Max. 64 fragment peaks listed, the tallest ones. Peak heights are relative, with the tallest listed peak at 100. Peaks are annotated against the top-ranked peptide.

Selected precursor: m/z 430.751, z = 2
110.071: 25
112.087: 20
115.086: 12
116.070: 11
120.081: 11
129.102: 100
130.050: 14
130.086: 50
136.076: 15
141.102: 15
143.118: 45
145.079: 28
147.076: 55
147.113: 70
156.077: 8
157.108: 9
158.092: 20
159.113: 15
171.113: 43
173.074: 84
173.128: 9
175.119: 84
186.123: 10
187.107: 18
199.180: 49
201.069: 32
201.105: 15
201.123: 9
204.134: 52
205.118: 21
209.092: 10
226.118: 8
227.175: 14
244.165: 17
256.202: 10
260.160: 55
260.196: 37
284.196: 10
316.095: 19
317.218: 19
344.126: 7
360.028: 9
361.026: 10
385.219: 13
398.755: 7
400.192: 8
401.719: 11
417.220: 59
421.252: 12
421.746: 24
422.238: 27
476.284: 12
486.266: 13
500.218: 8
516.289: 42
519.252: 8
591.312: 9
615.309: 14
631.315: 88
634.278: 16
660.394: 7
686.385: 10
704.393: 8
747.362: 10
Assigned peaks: 175.119 [y1+] | 476.284 [y4+] | 591.312 [y5+] | 704.393 [y6+] | 385.219 [b3+] | 486.266 [b4+] | 686.385 [b6+] | 157.108 [y1-H2O+] | 158.092 [y1-NH3+] | 421.746 [precursor-H2O++] | 422.238 [precursor-NH3++] | 112.087 [imm(R-NH3)]
Assignment: RIDTISR (90%)
Mods: none; Elemental formula: C35H65N13O12; Measured neutral mass: 859.487 Da; Stretches of unproven order: I5-S6

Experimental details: Sample species: Bos taurus. Sample details: material: rod outer segment membranes. Enzyme: trypsin. Spectra were acquired by HCD fragmentation; the instrument was Orbitrap Exploris 480.